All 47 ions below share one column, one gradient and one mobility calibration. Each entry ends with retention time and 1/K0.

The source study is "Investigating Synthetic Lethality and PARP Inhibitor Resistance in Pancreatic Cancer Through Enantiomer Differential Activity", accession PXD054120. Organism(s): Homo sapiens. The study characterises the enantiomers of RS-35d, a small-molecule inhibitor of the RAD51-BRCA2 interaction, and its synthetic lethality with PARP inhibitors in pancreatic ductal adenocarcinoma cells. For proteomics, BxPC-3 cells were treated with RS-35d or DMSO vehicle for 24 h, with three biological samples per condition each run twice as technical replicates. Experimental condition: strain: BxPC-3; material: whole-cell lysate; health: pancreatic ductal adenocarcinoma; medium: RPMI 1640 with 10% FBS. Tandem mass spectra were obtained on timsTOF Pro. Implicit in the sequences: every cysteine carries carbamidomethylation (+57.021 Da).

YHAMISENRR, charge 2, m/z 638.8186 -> 1/K0 0.948, RT 12.6 min
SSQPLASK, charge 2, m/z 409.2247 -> 1/K0 0.748, RT 9.8 min
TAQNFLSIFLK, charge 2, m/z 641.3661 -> 1/K0 0.956, RT 53.5 min
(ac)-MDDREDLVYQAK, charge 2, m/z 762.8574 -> 1/K0 1.040, RT 31.0 min
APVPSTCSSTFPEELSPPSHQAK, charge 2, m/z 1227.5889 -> 1/K0 1.260, RT 30.6 min
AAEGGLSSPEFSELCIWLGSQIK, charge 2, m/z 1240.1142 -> 1/K0 1.286, RT 57.9 min
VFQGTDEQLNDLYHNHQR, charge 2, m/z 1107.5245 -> 1/K0 1.212, RT 27.2 min
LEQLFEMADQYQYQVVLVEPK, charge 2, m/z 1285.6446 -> 1/K0 1.354, RT 58.7 min
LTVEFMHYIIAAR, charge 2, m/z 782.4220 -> 1/K0 1.092, RT 45.3 min
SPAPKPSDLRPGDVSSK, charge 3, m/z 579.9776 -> 1/K0 0.827, RT 18.8 min
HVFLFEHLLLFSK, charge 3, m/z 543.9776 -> 1/K0 0.863, RT 48.5 min
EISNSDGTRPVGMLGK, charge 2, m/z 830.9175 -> 1/K0 1.054, RT 23.3 min
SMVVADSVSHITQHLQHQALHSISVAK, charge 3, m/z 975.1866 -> 1/K0 1.197, RT 38.1 min
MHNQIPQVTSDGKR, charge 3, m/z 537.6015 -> 1/K0 0.826, RT 15.8 min
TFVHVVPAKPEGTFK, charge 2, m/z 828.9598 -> 1/K0 1.083, RT 25.2 min
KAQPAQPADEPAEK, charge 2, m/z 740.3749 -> 1/K0 0.975, RT 11.9 min
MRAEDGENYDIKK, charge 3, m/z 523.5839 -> 1/K0 0.805, RT 15.1 min
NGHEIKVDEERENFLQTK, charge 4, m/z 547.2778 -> 1/K0 0.833, RT 23.3 min
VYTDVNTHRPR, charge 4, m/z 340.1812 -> 1/K0 0.675, RT 13.2 min
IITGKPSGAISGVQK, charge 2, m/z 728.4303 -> 1/K0 1.019, RT 19.9 min
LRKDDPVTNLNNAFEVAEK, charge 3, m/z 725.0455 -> 1/K0 0.871, RT 33.0 min
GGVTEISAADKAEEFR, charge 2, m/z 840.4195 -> 1/K0 1.130, RT 27.1 min
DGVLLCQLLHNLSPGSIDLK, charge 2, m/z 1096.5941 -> 1/K0 1.299, RT 57.6 min
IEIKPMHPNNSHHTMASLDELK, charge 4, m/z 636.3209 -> 1/K0 0.972, RT 25.6 min
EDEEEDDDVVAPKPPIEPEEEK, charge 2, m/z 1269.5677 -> 1/K0 1.250, RT 30.7 min
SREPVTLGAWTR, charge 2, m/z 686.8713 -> 1/K0 0.962, RT 27.9 min
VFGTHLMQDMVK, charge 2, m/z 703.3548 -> 1/K0 1.026, RT 33.7 min
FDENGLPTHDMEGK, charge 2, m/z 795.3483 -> 1/K0 1.050, RT 25.5 min
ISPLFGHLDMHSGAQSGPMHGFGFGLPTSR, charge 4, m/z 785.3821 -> 1/K0 1.005, RT 43.8 min
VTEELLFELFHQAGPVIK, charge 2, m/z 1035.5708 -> 1/K0 1.287, RT 53.4 min
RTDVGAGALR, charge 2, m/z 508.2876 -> 1/K0 0.846, RT 14.7 min
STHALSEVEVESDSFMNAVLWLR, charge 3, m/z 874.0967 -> 1/K0 0.989, RT 57.2 min
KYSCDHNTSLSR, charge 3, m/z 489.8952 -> 1/K0 0.808, RT 7.7 min
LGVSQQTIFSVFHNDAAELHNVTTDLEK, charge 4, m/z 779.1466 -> 1/K0 1.005, RT 51.1 min
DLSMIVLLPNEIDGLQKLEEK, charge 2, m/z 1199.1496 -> 1/K0 1.336, RT 57.8 min
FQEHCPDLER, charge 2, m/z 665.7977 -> 1/K0 0.948, RT 19.0 min
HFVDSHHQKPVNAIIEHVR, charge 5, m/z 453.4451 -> 1/K0 0.801, RT 20.5 min
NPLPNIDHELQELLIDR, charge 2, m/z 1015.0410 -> 1/K0 1.215, RT 51.9 min
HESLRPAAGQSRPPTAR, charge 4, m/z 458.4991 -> 1/K0 0.825, RT 12.7 min
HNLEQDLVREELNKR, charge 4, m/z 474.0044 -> 1/K0 0.765, RT 26.2 min
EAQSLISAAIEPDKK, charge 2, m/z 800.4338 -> 1/K0 1.113, RT 30.2 min
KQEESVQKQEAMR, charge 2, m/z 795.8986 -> 1/K0 1.025, RT 7.6 min
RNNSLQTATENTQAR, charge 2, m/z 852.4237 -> 1/K0 1.064, RT 14.1 min
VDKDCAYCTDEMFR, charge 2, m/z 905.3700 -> 1/K0 1.134, RT 27.1 min
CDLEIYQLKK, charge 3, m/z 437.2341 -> 1/K0 0.734, RT 27.8 min
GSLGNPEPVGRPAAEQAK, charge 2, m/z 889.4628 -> 1/K0 1.093, RT 19.0 min
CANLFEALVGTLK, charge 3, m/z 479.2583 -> 1/K0 0.802, RT 56.8 min